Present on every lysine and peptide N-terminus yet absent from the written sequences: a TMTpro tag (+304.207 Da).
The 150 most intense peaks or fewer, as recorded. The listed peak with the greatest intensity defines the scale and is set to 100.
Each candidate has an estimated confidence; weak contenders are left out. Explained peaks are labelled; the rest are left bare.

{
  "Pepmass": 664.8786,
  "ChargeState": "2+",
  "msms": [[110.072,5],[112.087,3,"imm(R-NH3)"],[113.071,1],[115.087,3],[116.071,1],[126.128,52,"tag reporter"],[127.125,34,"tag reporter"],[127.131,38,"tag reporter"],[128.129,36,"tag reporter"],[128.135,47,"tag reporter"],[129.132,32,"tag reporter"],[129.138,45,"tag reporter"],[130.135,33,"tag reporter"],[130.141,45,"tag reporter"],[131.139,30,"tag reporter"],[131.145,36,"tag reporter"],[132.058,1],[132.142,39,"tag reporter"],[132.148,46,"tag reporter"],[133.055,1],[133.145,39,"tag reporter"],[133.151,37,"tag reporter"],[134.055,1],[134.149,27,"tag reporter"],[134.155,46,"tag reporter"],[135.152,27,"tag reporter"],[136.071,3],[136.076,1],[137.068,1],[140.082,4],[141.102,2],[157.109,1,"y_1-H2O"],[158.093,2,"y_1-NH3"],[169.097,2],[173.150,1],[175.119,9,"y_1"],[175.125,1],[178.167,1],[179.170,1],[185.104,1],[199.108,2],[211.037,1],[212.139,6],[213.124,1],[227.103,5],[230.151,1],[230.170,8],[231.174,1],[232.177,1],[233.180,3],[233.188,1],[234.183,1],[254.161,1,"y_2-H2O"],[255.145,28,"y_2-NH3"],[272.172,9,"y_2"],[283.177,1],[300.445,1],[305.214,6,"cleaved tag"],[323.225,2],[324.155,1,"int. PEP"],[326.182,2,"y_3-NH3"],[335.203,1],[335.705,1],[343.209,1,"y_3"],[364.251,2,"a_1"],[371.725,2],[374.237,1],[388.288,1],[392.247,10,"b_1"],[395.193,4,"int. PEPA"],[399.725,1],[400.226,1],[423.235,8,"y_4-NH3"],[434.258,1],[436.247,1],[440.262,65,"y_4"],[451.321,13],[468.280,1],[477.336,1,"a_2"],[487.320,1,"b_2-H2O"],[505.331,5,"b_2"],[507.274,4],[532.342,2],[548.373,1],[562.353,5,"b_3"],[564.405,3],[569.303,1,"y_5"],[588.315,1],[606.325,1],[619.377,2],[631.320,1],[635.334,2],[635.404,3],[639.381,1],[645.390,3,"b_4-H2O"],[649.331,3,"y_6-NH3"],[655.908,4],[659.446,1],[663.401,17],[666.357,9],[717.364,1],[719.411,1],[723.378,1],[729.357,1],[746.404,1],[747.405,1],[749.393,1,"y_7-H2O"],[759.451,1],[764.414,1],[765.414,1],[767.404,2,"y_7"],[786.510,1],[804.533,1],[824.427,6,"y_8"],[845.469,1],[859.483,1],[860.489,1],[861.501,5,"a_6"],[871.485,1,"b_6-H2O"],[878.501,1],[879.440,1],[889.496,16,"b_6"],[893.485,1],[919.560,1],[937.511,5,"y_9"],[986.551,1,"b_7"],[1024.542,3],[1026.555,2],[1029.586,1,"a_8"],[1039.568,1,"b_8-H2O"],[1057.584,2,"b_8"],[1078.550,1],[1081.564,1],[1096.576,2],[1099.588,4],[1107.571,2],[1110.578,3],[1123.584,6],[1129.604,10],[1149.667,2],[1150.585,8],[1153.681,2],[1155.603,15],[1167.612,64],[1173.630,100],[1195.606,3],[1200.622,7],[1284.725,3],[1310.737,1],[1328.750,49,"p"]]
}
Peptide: SLGTPEPAPR
Match confidence: 99%
PTMs: only the fixed ones
Monoisotopic mass: 1327.7421 Da
Precursor mass error: +0.4 ppm
Explained intensity: 71%
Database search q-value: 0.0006
Organism: Homo sapiens
Observed mass: 1327.743 Da
Termini: one end was not made by the enzyme

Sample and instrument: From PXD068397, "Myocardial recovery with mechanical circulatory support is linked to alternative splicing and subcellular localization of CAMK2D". The sample comes from Homo sapiens. For digestion, trypsin was used. Tandem mass spectra were obtained on Q Exactive HF-X. Fragment m/z values are singly charged equivalents where a charge could be assigned, and as recorded otherwise.